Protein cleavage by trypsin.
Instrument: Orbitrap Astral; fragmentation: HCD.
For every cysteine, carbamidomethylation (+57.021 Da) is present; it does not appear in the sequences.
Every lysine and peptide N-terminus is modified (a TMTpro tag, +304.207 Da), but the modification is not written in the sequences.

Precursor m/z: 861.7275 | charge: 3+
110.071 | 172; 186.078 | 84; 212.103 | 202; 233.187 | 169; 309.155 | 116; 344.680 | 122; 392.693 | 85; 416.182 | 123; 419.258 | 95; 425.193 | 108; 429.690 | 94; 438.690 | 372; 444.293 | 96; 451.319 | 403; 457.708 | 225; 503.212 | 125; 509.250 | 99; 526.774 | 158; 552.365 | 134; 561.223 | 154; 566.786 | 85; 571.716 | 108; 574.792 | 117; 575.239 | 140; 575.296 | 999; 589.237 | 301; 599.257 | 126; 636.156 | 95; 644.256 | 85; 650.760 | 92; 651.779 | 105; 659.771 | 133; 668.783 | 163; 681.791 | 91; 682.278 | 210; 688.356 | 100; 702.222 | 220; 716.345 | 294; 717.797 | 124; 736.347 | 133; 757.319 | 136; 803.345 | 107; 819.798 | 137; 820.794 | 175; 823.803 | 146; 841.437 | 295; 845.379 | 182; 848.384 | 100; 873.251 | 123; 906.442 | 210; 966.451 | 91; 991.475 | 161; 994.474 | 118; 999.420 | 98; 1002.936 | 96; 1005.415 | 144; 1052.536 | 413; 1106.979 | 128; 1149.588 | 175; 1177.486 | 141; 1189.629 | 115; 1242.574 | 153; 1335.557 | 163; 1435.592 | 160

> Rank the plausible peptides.
NCHCEN(deam)GWAPPNCETK
Probability correct: 95%

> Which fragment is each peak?
575.30,y7^2+
1052.54,y6
451.32,y1
438.69,b4^2+
589.24,b7^2+
841.44,y4
716.35,b3
682.28,b8^2+
212.10,internal PN
1149.59,y7
110.07,imm(H)
526.77,y6^2+
1005.42,b5
757.32,b10-18^2+
552.37,y2
503.21,b5^2+
717.80,b9^2+
309.16,internal PPN
688.36,a3
1002.94,y14^2+
419.26,b1
429.69,b4-18^2+
566.79,y7-17^2+

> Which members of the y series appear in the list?
y1, y2, y4, y6, y7 and y14.